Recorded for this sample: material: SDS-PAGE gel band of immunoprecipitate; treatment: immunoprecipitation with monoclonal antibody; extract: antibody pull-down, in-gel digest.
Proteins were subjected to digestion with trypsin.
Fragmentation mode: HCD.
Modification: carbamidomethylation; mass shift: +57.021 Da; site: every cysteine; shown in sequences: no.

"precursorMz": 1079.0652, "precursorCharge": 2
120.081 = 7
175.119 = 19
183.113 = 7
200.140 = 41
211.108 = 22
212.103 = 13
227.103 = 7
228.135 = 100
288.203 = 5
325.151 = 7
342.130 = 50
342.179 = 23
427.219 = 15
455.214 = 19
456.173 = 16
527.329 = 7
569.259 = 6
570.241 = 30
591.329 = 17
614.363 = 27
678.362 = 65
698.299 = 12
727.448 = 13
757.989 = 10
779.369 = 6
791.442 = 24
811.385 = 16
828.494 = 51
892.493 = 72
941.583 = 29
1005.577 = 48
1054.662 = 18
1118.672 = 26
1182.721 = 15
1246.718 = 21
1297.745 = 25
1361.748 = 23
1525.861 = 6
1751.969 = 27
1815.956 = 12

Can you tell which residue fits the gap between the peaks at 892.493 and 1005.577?
The interval measures 113.084 and matches leucine or isoleucine (L/I), residue mass 113.084.

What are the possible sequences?
NLNPEDIDQLITISGM[Oxidation]VIR
Certainty: confident, 99%

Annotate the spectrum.
175.119 [y(1)], 200.140 [a(2)], 211.108 [b(2)-NH3], 212.103 [int(NP)], 227.103 [int(PE)], 228.135 [b(2)], 288.203 [y(2)], 325.151 [b(3)-NH3], 342.130 [int(PED)], 342.179 [b(3)], 455.214 [int(PEDI)], 456.173 [int(NPED)], 527.329 [y(5)-CH4SO], 570.241 [int(PEDID)], 591.329 [y(5)], 614.363 [y(6)-CH4SO], 678.362 [y(6)], 698.299 [int(PEDIDQ)], 727.448 [y(7)-CH4SO], 791.442 [y(7)], 828.494 [y(8)-CH4SO], 892.493 [y(8)], 941.583 [y(9)-CH4SO], 1005.577 [y(9)], 1054.662 [y(10)-CH4SO], 1118.672 [y(10)], 1182.721 [y(11)-CH4SO], 1246.718 [y(11)], 1297.745 [y(12)-CH4SO], 1361.748 [y(12)], 1525.861 [y(14)-CH4SO], 1815.956 [y(16)]

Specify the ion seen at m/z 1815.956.
The identity of the m/z 1815.956 peak is y(16): the last 16 residues (PEDIDQLITISGMVIR), charge 1+.

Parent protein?
DNA replication licensing factor MCM4 (MCM4, P33991, Homo sapiens), residues 273 to 291; the same sequence is also encoded elsewhere (other genes: 1).

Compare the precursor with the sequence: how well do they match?
With a calculated m/z of 1079.0646, the error comes to +0.5 ppm.

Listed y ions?
y1, y2, y5, y6, y7, y8, y9, y10, y11, y12 and y16.